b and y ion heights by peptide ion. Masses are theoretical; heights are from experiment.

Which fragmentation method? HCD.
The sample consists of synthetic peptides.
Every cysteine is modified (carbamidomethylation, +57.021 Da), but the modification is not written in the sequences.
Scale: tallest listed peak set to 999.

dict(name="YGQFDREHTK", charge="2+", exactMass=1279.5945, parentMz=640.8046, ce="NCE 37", peak_list=[(147.113,534,"y1"),(221.092,367,"b2"),(248.160,999,"y2"),(335.685,51,"y5++"),(349.151,497,"b3"),(384.177,57,"b6++"),(385.219,190,"y3"),(448.698,63,"b7++"),(466.733,62,"y7++"),(514.262,82,"y4"),(517.228,392,"b8++"),(530.762,172,"y8++"),(559.273,505,"y9++"),(567.752,367,"b9++"),(611.246,57,"b5"),(670.363,480,"y5"),(767.347,340,"b6"),(785.390,380,"y6"),(896.390,579,"b7"),(932.458,773,"y7"),(1033.449,622,"b8"),(1060.517,174,"y8"),(1117.538,515,"y9"),(1134.496,55,"b9")])

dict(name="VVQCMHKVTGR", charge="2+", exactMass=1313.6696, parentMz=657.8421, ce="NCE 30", peak_list=[(175.119,128,"y1"),(199.144,356,"b2"),(232.140,103,"y2"),(327.203,202,"b3"),(333.188,230,"y3"),(432.257,202,"y4"),(487.233,121,"b4"),(494.744,548,"y8++"),(558.774,892,"y9++"),(560.352,437,"y5"),(608.308,999,"y10++"),(697.410,591,"y6"),(828.451,356,"y7"),(988.482,511,"y8"),(1116.540,703,"y9")])

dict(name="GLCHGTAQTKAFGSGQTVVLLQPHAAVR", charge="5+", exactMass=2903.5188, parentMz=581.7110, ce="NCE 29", peak_list=[(171.113,43,"b2"),(175.119,109,"y1"),(277.164,48,"y5++"),(325.690,243,"y6++"),(345.224,34,"y3"),(368.561,46,"y10+++"),(389.720,75,"y7++"),(416.262,67,"y4"),(446.262,343,"y8++"),(491.902,54,"b15+++"),(502.804,480,"y9++"),(534.588,89,"b16+++"),(552.338,893,"y10++"),(563.277,149,"b11++"),(601.872,146,"y11++"),(634.316,94,"b19+++"),(636.811,70,"b12++"),(650.373,999,"y6"),(652.396,106,"y12++"),(665.322,44,"b13++"),(708.838,83,"b14++"),(737.349,159,"b15++"),(778.432,278,"y7"),(801.378,217,"b16++"),(851.902,146,"b17++"),(891.516,151,"y8"),(901.436,60,"b18++"),(926.415,85,"b9"),(1004.600,37,"y9")])

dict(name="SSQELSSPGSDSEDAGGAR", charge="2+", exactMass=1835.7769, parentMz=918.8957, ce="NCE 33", peak_list=[(175.071,32,"b2"),(175.119,41,"y1"),(303.130,62,"b3"),(303.178,13,"y3"),(360.199,56,"y4"),(431.236,313,"y5"),(432.173,243,"b4"),(511.213,13,"y11++"),(545.257,55,"b5"),(546.263,75,"y6"),(559.739,77,"y12++"),(603.255,17,"y13++"),(632.289,20,"b6"),(675.306,19,"y7"),(719.321,14,"b7"),(762.338,210,"y8"),(877.365,54,"y9"),(964.397,45,"y10"),(1021.418,94,"y11"),(1118.471,999,"y12"),(1205.503,297,"y13"),(1292.535,429,"y14"),(1405.619,123,"y15"),(1534.662,53,"y16")])

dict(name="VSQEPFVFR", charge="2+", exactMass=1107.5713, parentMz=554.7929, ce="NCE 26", peak_list=[(175.119,32,"y1"),(187.108,115,"b2"),(315.166,60,"b3"),(322.187,102,"y2"),(333.192,131,"y5++"),(397.713,5,"y6++"),(421.256,35,"y3"),(444.209,138,"b4"),(461.743,96,"y7++"),(505.259,82,"y8++"),(541.262,2,"b5"),(568.324,36,"y4"),(665.377,999,"y5"),(688.330,10,"b6"),(787.398,12,"b7"),(794.420,353,"y6"),(922.478,198,"y7"),(1009.510,175,"y8")])

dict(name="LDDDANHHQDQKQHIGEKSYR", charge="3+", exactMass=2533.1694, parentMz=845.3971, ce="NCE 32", peak_list=[(175.119,249,"y1"),(459.172,107,"b4"),(495.262,322,"y8++"),(553.309,268,"y4"),(623.339,122,"y10++"),(645.261,95,"b11++"),(687.368,326,"y11++"),(739.373,999,"y6"),(773.337,190,"b13++"),(781.311,167,"b7"),(808.911,186,"y13++"),(841.867,229,"b14++"),(852.457,603,"y7"),(877.440,519,"y14++"),(898.409,148,"b15++"),(918.370,151,"b8"),(945.970,268,"y15++"),(989.516,526,"y8"),(1117.575,215,"y9"),(1161.456,303,"b10"),(1417.609,114,"b12")])

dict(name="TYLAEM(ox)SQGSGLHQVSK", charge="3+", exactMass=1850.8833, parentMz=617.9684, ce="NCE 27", peak_list=[(147.113,21,"y1"),(234.145,82,"y2"),(265.118,507,"b2"),(299.669,7,"y5++"),(333.213,47,"y3"),(378.202,127,"b3"),(384.722,6,"y7++"),(428.238,10,"y8++"),(449.239,25,"b4"),(456.749,22,"y9++"),(461.272,48,"y4"),(520.778,11,"y10++"),(564.294,58,"y11++"),(578.282,12,"b5"),(598.331,60,"y5"),(637.812,160,"y12++"),(702.333,265,"y13++"),(711.415,7,"y6"),(725.317,4,"b6"),(737.851,702,"y14++"),(768.436,41,"y7"),(794.393,999,"y15++"),(855.468,29,"y8"),(875.925,36,"y16++"),(912.490,106,"y9"),(1040.548,19,"y10"),(1127.580,54,"y11"),(1274.616,6,"y12"),(1403.658,3,"y13")])

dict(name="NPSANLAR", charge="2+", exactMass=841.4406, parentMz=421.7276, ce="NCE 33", peak_list=[(175.119,675,"y1"),(212.103,123,"b2"),(246.156,490,"y2"),(359.240,284,"y3"),(364.706,531,"y7++"),(473.283,371,"y4"),(544.320,999,"y5"),(631.352,936,"y6")])